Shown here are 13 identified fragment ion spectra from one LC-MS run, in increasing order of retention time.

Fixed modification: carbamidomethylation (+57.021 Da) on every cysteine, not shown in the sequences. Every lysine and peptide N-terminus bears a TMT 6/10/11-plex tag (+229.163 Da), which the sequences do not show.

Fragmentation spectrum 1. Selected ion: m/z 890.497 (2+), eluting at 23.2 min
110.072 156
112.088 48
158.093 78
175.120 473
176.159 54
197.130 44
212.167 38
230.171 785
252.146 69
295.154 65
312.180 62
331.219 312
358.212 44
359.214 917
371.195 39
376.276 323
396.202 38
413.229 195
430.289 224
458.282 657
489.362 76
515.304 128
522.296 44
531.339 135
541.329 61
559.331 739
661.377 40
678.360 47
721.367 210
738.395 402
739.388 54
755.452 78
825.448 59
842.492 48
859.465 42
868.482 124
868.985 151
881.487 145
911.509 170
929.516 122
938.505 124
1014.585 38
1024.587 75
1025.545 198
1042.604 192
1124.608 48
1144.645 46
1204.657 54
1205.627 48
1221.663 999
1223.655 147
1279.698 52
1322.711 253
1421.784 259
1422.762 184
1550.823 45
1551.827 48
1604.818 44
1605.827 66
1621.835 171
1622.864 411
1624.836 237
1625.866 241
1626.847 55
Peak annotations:
| m/z | ion |
|---|---|
| 175.12 | y1 |
| 312.18 | y2 |
| 413.23 | y3 |
| 738.40 | y6 |
| 938.51 | y8 |
| 1025.55 | y9 |
| 1124.61 | y10 |
| 1221.66 | y11 |
| 1322.71 | y12 |
| 1421.78 | y13 |
| 359.21 | b1 |
| 458.28 | b2 |
| 559.33 | b3 |
| 755.45 | b5 |
| 842.49 | b6 |
| 929.52 | b7 |
| 1042.60 | b8 |
| 158.09 | y1-NH3 |
| 295.15 | y2-NH3 |
| 396.20 | y3-NH3 |
| 721.37 | y6-NH3 |
| 541.33 | b3-H2O |
| 911.51 | b7-H2O |
| 1024.59 | b8-H2O |
| 331.22 | a1 |
| 430.29 | a2 |
| 531.34 | a3 |
| 881.49 | prec-H2O(2+) |
| 197.13 | int. PV |
| 371.20 | int. PVSS |
| 110.07 | immonium H |
| 112.09 | immonium R-NH3 |
| 230.17 | tag ion |
Possible peptides:
  EVTPVSSIPVETHR (firm)
Theoretical neutral mass: 1778.9730 Da; Matched intensity: 72%; Bond coverage: 11 of 13; From protein: Endoplasmic reticulum transmembrane helix translocase (ATP13A1, Q9HD20); Species: Homo sapiens; Neutral mass: 1778.979 Da

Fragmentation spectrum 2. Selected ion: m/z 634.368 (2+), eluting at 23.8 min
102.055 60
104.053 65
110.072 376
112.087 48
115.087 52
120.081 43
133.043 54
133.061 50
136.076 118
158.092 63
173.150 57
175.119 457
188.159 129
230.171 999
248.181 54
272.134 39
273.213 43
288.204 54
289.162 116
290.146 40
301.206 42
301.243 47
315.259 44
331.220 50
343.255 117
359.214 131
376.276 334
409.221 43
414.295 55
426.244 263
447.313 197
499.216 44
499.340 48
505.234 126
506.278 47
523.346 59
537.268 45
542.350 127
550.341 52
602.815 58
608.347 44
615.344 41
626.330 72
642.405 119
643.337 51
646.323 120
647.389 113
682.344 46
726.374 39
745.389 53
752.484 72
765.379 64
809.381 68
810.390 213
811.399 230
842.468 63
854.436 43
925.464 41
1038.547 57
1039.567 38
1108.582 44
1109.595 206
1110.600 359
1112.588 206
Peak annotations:
| m/z | ion |
|---|---|
| 175.12 | y1 |
| 290.15 | y2 |
| 726.37 | y6 |
| 854.44 | y8 |
| 925.46 | y9 |
| 343.26 | b1 |
| 414.30 | b2 |
| 542.35 | b4 |
| 752.48 | b6 |
| 158.09 | y1-NH3 |
| 272.13 | y2-H2O |
| 499.22 | y4-NH3 |
| 315.26 | a1 |
| 102.06 | immonium E |
| 112.09 | immonium R-NH3 |
| 230.17 | tag ion |
Possible peptides:
  LAGAPLPEDR (firm)
Theoretical neutral mass: 1266.7135 Da; Matched intensity: 32%; Bond coverage: 6 of 9; From protein: Steryl-sulfatase (STS, P08842); Species: Homo sapiens; Neutral mass: 1266.721 Da

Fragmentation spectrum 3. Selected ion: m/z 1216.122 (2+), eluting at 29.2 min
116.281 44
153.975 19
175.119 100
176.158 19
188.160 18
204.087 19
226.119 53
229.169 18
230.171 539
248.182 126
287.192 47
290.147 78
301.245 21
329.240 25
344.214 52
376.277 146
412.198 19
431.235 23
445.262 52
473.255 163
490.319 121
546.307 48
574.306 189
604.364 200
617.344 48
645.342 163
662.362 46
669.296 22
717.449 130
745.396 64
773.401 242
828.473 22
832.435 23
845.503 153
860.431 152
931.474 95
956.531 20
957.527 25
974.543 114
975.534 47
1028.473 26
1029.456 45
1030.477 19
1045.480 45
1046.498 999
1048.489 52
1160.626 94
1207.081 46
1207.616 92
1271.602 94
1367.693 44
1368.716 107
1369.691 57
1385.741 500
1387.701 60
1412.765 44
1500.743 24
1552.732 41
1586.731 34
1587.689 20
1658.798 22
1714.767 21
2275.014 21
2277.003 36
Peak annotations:
| m/z | ion |
|---|---|
| 376.28 | y1 |
| 490.32 | y2 |
| 604.36 | y3 |
| 717.45 | y4 |
| 845.50 | y5 |
| 974.54 | y6 |
| 1160.63 | y7 |
| 1385.74 | y9 |
| 287.19 | b1 |
| 344.21 | b2 |
| 473.26 | b3 |
| 574.31 | b4 |
| 645.34 | b5 |
| 773.40 | b6 |
| 860.43 | b7 |
| 931.47 | b8 |
| 1046.50 | b9 |
| 1271.60 | b11 |
| 1586.73 | b13 |
| 828.47 | y5-NH3 |
| 956.53 | y6-H2O |
| 957.53 | y6-NH3 |
| 1368.72 | y9-NH3 |
| 445.26 | a3 |
| 546.31 | a4 |
| 617.34 | a5 |
| 832.44 | a7 |
| 1207.62 | prec-NH3(2+) |
| 226.12 | int. PQ |
| 412.20 | int. PQW |
| 669.30 | int. PQWEQ |
| 230.17 | tag ion |
Possible peptides:
  GGETAQSADPQWEQLNNK (firm)
Theoretical neutral mass: 2430.2181 Da; Matched intensity: 79%; Bond coverage: 16 of 17; From protein: Heparin cofactor 2 (SERPIND1, P05546); Species: Homo sapiens; Neutral mass: 2430.229 Da

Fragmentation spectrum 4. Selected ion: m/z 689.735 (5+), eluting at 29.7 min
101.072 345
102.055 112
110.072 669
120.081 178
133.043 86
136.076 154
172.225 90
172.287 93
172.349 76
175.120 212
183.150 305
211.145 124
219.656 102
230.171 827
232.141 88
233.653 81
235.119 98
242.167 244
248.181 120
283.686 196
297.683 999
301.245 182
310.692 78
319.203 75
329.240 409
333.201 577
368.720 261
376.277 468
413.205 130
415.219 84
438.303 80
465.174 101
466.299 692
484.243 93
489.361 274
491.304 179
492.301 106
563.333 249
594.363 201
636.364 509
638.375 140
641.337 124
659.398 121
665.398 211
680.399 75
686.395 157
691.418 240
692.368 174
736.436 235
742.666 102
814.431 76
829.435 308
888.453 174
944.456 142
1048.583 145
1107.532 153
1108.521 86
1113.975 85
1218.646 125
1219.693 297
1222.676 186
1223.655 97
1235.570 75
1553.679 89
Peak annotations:
| m/z | ion |
|---|---|
| 175.12 | y1 |
| 232.14 | y2 |
| 563.33 | y5 |
| 692.37 | y6 |
| 829.44 | y7 |
| 415.22 | y7(2+) |
| 944.46 | y8 |
| 1107.53 | y9 |
| 742.67 | y19(3+) |
| 329.24 | b1 |
| 466.30 | b2 |
| 233.65 | b2(2+) |
| 594.36 | b3 |
| 297.68 | b3(2+) |
| 665.40 | b4 |
| 333.20 | b4(2+) |
| 736.44 | b5 |
| 368.72 | b5(2+) |
| 301.25 | a1 |
| 438.30 | a2 |
| 183.15 | int. PL-CO |
| 211.15 | int. PL |
| 235.12 | int. PH |
| 413.21 | int. PLSD |
| 465.17 | int. PHDD |
| 484.24 | int. PLSDA |
| 101.07 | immonium Q |
| 102.06 | immonium E |
| 110.07 | immonium H |
| 120.08 | immonium F |
| 136.08 | immonium Y |
| 230.17 | tag ion |
Possible peptides:
  VHQAAPLSDAPHDDAHGNFQYDHEAFLGR (firm)
Theoretical neutral mass: 3443.6235 Da; Matched intensity: 63%; Bond coverage: 13 of 28; From protein: Reticulocalbin-3 (RCN3, Q96D15); Species: Homo sapiens; Neutral mass: 3443.639 Da
Looks chimeric with: VLEDSDLK/2 at m/z 688.91, with y1 376.28, y2 489.36, b4 686.40, y4 691.42, b6 888.45, y7 1048.58

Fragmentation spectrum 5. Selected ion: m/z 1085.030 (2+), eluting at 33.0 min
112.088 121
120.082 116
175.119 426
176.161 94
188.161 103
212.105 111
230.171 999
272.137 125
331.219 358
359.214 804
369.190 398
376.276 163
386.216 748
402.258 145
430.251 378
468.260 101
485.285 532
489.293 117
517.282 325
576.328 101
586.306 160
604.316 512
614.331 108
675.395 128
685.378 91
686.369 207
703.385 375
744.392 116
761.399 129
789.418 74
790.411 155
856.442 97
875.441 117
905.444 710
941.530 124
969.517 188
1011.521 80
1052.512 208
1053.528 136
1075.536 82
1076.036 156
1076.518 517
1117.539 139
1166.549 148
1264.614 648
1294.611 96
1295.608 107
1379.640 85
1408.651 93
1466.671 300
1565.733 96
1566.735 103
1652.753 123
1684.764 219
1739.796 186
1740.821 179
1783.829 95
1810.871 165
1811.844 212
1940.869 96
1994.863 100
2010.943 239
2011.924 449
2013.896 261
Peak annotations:
| m/z | ion |
|---|---|
| 175.12 | y1 |
| 386.22 | y3 |
| 485.29 | y4 |
| 614.33 | y5 |
| 761.40 | y6 |
| 875.44 | y7 |
| 1117.54 | y9 |
| 1264.61 | y10 |
| 1379.64 | y11 |
| 1466.67 | y12 |
| 1565.73 | y13 |
| 1652.75 | y14 |
| 1739.80 | y15 |
| 359.21 | b1 |
| 430.25 | b2 |
| 517.28 | b3 |
| 604.32 | b4 |
| 703.39 | b5 |
| 790.41 | b6 |
| 905.44 | b7 |
| 1052.51 | b8 |
| 1166.55 | b9 |
| 1294.61 | b10 |
| 1408.65 | b11 |
| 1684.76 | b13 |
| 1783.83 | b14 |
| 272.14 | y2-NH3 |
| 369.19 | y3-NH3 |
| 468.26 | y4-NH3 |
| 586.31 | b4-H2O |
| 685.38 | b5-H2O |
| 331.22 | a1 |
| 402.26 | a2 |
| 489.29 | a3 |
| 1076.04 | prec-H2O(2+) |
| 1076.52 | prec-NH3(2+) |
| 212.11 | int. PN |
| 112.09 | immonium R-NH3 |
| 120.08 | immonium F |
| 230.17 | tag ion |
| 1295.61 | b10 iso1 |
| 1566.74 | y13 iso1 |
Possible peptides:
  EASSVSDFNQNFEVPNR (firm)
Theoretical neutral mass: 2168.0337 Da; Matched intensity: 77%; Bond coverage: 15 of 16; From protein: Myeloid cell nuclear differentiation antigen (MNDA, P41218); Species: Homo sapiens; Neutral mass: 2168.045 Da

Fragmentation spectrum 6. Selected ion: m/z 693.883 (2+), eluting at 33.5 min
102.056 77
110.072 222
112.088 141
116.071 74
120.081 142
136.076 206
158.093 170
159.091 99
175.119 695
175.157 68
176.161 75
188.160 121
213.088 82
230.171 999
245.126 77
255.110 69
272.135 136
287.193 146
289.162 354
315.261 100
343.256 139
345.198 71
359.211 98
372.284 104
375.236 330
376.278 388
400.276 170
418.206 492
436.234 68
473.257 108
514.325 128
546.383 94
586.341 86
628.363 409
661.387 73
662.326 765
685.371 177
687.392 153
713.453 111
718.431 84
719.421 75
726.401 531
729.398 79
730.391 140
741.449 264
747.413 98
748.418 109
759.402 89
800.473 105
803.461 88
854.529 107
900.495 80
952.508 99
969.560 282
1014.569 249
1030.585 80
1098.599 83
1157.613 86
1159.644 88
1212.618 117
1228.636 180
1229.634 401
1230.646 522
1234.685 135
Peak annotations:
| m/z | ion |
|---|---|
| 175.12 | y1 |
| 289.16 | y2 |
| 418.21 | y3 |
| 759.40 | y6 |
| 287.19 | b1 |
| 400.28 | b2 |
| 514.33 | b3 |
| 628.36 | b4 |
| 741.45 | b5 |
| 854.53 | b6 |
| 969.56 | b7 |
| 1098.60 | b8 |
| 158.09 | y1-NH3 |
| 272.14 | y2-NH3 |
| 372.28 | a2 |
| 713.45 | a5 |
| 685.37 | prec-NH3(2+) |
| 102.06 | immonium E |
| 112.09 | immonium R-NH3 |
| 230.17 | tag ion |
Possible peptides:
  GLNNLLDENR (firm)
Theoretical neutral mass: 1385.7466 Da; Matched intensity: 42%; Bond coverage: 9 of 9; From protein: Cullin-4B (CUL4B, Q13620); Species: Homo sapiens; Neutral mass: 1385.751 Da

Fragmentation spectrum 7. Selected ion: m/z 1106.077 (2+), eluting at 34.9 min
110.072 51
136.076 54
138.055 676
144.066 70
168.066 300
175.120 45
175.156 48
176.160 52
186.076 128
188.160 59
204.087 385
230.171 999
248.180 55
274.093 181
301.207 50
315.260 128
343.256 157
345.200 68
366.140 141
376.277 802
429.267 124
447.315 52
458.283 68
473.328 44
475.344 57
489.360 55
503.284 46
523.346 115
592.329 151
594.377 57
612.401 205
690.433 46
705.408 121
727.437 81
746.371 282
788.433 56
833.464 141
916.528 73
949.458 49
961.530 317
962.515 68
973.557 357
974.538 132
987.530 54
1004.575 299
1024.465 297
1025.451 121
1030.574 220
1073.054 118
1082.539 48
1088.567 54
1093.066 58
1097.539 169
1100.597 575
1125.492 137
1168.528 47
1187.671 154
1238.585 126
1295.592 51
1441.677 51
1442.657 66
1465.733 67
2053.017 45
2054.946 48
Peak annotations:
| m/z | ion |
|---|---|
| 376.28 | y1 |
| 489.36 | y2 |
| 690.43 | y5 |
| 916.53 | y7 |
| 973.56 | y8 |
| 1187.67 | y10 |
| 343.26 | b1 |
| 503.28 | b2 |
| 746.37 | b4 |
| 1024.47 | b6 |
| 1125.49 | b7 |
| 1238.59 | b8 |
| 1295.59 | b9 |
| 315.26 | a1 |
| 1097.54 | prec-NH3(2+) |
| 136.08 | immonium Y |
| 230.17 | tag ion |
Possible peptides:
  LCQDYDTIGPEGGSLK (firm)
Theoretical neutral mass: 2210.1295 Da; Matched intensity: 40%; Bond coverage: 10 of 15; From protein: Ankyrin-1 (ANK1, P16157); Species: Homo sapiens; Neutral mass: 2210.139 Da

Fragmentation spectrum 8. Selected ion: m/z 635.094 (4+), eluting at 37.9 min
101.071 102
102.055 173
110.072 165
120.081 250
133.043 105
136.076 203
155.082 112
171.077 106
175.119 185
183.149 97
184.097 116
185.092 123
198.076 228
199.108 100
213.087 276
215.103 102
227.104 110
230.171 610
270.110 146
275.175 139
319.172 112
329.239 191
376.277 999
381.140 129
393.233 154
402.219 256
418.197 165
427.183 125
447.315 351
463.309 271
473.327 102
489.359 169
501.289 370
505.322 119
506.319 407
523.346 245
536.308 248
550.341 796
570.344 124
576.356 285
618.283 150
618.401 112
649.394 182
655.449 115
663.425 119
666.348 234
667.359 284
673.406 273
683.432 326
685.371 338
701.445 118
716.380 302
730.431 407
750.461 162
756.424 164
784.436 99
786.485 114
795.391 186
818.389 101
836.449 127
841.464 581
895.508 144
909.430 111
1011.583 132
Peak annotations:
| m/z | ion |
|---|---|
| 376.28 | y1 |
| 447.32 | y2 |
| 576.36 | y3 |
| 673.41 | y4 |
| 730.43 | y5 |
| 402.22 | b2 |
| 501.29 | b3 |
| 685.37 | b5 |
| 784.44 | b6 |
| 841.46 | b7 |
| 667.36 | b5-H2O |
| 270.11 | int. GPD |
| 427.18 | int. PDVD |
| 101.07 | immonium Q |
| 102.06 | immonium E |
| 230.17 | tag ion |
Possible peptides:
  GDVPSVGLEGPDVDLQGPEAK (firm)
Theoretical neutral mass: 2536.3426 Da; Matched intensity: 39%; Bond coverage: 10 of 20; From protein: Neuroblast differentiation-associated protein AHNAK (AHNAK, Q09666); Species: Homo sapiens; Neutral mass: 2536.347 Da
Looks chimeric with: YICENQDSISSK/3 at m/z 634.66, with y2 463.31, b2 506.32, y3 550.34, y4 663.43, b3 666.35, y5 750.46, b4 795.39, b5 909.43

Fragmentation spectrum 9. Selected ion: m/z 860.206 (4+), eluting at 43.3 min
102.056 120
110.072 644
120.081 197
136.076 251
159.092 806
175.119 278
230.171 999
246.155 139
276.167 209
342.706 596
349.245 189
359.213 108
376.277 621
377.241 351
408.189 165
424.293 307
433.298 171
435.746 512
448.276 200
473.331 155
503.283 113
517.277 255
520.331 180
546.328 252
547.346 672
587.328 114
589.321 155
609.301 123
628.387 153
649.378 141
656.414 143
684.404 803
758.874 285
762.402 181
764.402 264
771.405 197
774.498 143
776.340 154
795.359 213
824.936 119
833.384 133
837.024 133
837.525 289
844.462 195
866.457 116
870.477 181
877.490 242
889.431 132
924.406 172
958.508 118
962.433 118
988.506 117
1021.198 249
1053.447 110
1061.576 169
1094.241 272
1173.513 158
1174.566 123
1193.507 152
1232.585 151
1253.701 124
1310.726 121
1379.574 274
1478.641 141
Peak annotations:
| m/z | ion |
|---|---|
| 376.28 | y1 |
| 424.29 | y3(2+) |
| 546.33 | y5(2+) |
| 1021.20 | y20(3+) |
| 377.24 | b1 |
| 589.32 | b3 |
| 833.38 | b5 |
| 962.43 | b6 |
| 349.25 | a1 |
| 102.06 | immonium E |
| 120.08 | immonium F |
| 230.17 | tag ion |
Possible peptides:
  FPDEDEILEKDEALEDEDNKK (good)
Theoretical neutral mass: 3436.7909 Da; Matched intensity: 24%; Bond coverage: 7 of 20; From protein: Eukaryotic translation initiation factor 2 subunit 2 (EIF2S2, P20042); Species: Homo sapiens; Neutral mass: 3436.795 Da
Looks chimeric with: AFVHWYVGEGM[Oxidation]EEGEFSEAR/3 at m/z 859.07, with y1 175.12, y2 246.16, b2 448.28, b3 547.35, y5 609.30, b4 684.40, y8 924.41, y9 1053.45

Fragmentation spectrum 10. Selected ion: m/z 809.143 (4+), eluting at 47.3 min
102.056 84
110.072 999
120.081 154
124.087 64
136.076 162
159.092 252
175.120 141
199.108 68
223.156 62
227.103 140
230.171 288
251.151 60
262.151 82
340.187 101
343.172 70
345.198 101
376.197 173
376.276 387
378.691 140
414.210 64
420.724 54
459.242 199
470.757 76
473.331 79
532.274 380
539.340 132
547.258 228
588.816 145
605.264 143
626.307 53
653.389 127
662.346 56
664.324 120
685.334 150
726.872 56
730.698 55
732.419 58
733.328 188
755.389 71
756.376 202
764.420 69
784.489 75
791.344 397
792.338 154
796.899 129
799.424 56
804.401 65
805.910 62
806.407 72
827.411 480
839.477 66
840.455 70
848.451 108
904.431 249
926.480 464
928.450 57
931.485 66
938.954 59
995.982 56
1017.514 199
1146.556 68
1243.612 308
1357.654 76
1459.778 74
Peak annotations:
| m/z | ion |
|---|---|
| 175.12 | y1 |
| 262.15 | y2 |
| 376.20 | y3 |
| 605.26 | y5 |
| 791.34 | y6 |
| 904.43 | y7 |
| 1017.51 | y8 |
| 1146.56 | y9 |
| 1243.61 | y10 |
| 1357.65 | y11 |
| 345.20 | b1 |
| 459.24 | b2 |
| 685.33 | b4 |
| 756.38 | b5 |
| 827.41 | b6 |
| 926.48 | b7 |
| 532.27 | b8(2+) |
| 588.82 | b9(2+) |
| 662.35 | b10(2+) |
| 726.87 | b11(2+) |
| 755.39 | b12(2+) |
| 805.91 | b13(2+) |
| 938.95 | b15(2+) |
| 626.31 | b15(3+) |
| 995.98 | b16(2+) |
| 664.32 | b16(3+) |
| 796.90 | b13-H2O(2+) |
| 199.11 | int. PE-CO |
| 223.16 | int. HI-CO |
| 227.10 | int. PE |
| 251.15 | int. HI |
| 340.19 | int. PEL |
| 102.06 | immonium E |
| 110.07 | immonium H |
| 120.08 | immonium F |
| 159.09 | immonium W |
| 230.17 | tag ion |
| 806.41 | b13(2+) iso1 |
Possible peptides:
  DNPEAAVHIFEGTHENPELIWNDNSR (firm)
Theoretical neutral mass: 3232.5377 Da; Matched intensity: 72%; Bond coverage: 22 of 25; From protein: DnaJ homolog subfamily C member 13 (DNAJC13, O75165); Species: Homo sapiens; Neutral mass: 3232.543 Da

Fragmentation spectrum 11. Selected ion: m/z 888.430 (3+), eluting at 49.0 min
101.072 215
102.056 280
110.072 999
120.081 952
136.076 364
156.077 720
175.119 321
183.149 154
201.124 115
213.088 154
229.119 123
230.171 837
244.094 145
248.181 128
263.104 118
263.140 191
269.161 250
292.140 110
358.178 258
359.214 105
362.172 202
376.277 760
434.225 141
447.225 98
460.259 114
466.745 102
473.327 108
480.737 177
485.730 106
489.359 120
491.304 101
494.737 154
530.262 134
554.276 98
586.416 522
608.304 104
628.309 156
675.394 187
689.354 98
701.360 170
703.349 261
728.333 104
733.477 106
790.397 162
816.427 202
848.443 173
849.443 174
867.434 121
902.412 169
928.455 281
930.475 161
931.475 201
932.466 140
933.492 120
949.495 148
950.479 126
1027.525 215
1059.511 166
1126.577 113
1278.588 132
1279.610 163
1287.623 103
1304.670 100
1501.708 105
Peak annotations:
| m/z | ion |
|---|---|
| 175.12 | y1 |
| 728.33 | y5 |
| 928.46 | y7 |
| 1027.53 | y8 |
| 1126.58 | y9 |
| 628.31 | y10(2+) |
| 447.23 | b2 |
| 689.35 | b4 |
| 1279.61 | b9 |
| 102.06 | immonium E |
| 120.08 | immonium F |
| 136.08 | immonium Y |
| 230.17 | tag ion |
Possible peptides:
  GCIEM[Oxidation]DTLNEEVVSLYNFER (good)
Theoretical neutral mass: 2662.2458 Da; Matched intensity: 29%; Bond coverage: 9 of 19; From protein: Laminin subunit alpha-5 (LAMA5, O15230); Species: Homo sapiens; Neutral mass: 2662.268 Da

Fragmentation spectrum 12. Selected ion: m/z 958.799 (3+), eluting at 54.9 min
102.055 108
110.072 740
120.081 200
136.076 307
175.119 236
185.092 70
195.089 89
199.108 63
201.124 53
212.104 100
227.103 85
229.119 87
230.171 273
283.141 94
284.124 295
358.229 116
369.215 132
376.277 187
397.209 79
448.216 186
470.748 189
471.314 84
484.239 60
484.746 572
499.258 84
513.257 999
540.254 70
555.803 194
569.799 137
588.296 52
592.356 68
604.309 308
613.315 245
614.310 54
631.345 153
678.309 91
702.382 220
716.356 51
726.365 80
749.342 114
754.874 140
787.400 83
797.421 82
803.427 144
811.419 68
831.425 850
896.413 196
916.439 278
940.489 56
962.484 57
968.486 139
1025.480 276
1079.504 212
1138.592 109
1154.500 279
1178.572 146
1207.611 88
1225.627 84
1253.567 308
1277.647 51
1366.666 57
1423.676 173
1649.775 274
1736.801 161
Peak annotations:
| m/z | ion |
|---|---|
| 175.12 | y1 |
| 448.22 | y4 |
| 678.31 | y6 |
| 749.34 | y7 |
| 896.41 | y8 |
| 1154.50 | y10 |
| 1253.57 | y11 |
| 1423.68 | y13 |
| 1649.78 | y15 |
| 1736.80 | y16 |
| 358.23 | b1 |
| 471.31 | b2 |
| 631.35 | b3 |
| 702.38 | b4 |
| 831.43 | b5 |
| 968.49 | b6 |
| 484.75 | b6(2+) |
| 513.26 | b7(2+) |
| 1138.59 | b8 |
| 569.80 | b8(2+) |
| 1225.63 | b9 |
| 613.32 | b9(2+) |
| 726.37 | b11(2+) |
| 754.87 | b12(2+) |
| 811.42 | b13(2+) |
| 916.44 | y17-H2O(2+) |
| 1207.61 | b9-H2O |
| 604.31 | b9-H2O(2+) |
| 803.43 | a5 |
| 940.49 | a6 |
| 185.09 | int. SP |
| 195.09 | int. HG |
| 199.11 | int. PE-CO |
| 201.12 | int. IS |
| 227.10 | int. PE |
| 229.12 | int. VE |
| 284.12 | int. PEG |
| 397.21 | int. PEGI |
| 102.06 | immonium E |
| 110.07 | immonium H |
| 120.08 | immonium F |
| 230.17 | tag ion |
Possible peptides:
  QLCAEHGISPEGIVEEFATEGTDR (firm)
Theoretical neutral mass: 2873.3704 Da; Matched intensity: 78%; Bond coverage: 18 of 23; Neutral mass: 2873.375 Da

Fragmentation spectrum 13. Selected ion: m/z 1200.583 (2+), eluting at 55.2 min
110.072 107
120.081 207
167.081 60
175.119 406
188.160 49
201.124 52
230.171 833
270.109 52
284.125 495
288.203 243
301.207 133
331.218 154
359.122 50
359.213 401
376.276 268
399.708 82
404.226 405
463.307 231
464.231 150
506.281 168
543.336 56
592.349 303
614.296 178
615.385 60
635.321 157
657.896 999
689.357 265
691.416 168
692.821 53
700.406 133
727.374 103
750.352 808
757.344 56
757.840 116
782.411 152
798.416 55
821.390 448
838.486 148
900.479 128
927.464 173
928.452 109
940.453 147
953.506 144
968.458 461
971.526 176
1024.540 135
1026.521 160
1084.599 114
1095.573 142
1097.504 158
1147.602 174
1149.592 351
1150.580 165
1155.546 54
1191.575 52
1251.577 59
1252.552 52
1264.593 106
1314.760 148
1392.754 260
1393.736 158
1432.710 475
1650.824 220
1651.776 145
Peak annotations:
| m/z | ion |
|---|---|
| 175.12 | y1 |
| 404.23 | y3 |
| 689.36 | y6 |
| 1149.59 | y10 |
| 1432.71 | y13 |
| 1650.82 | y15 |
| 359.21 | b1 |
| 506.28 | b2 |
| 635.32 | b3 |
| 750.35 | b4 |
| 821.39 | b5 |
| 968.46 | b6 |
| 1251.58 | b9 |
| 331.22 | a1 |
| 1191.58 | prec-H2O(2+) |
| 284.13 | int. PAD |
| 120.08 | immonium F |
| 230.17 | tag ion |
Possible peptides:
  EFEDAFPADFIAEGIDQTR (firm)
Theoretical neutral mass: 2399.1484 Da; Matched intensity: 48%; Bond coverage: 10 of 18; From protein: Isoleucine--tRNA ligase, cytoplasmic (IARS1, P41252); Species: Homo sapiens; Neutral mass: 2399.151 Da

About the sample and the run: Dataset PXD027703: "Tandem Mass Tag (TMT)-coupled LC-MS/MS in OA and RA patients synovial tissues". Sample: Homo sapiens. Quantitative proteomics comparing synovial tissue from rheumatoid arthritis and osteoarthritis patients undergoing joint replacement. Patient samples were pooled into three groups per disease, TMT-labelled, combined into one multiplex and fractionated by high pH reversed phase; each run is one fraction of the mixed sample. Sample conditions: run type: fraction series; material: synovial tissue; mixed groups: rheumatoid arthritis pools and osteoarthritis pools; extract: high pH reversed-phase peptide fraction. Proteolysis was carried out with trypsin. Instrument used: Q Exactive. Fragmentation used: HCD.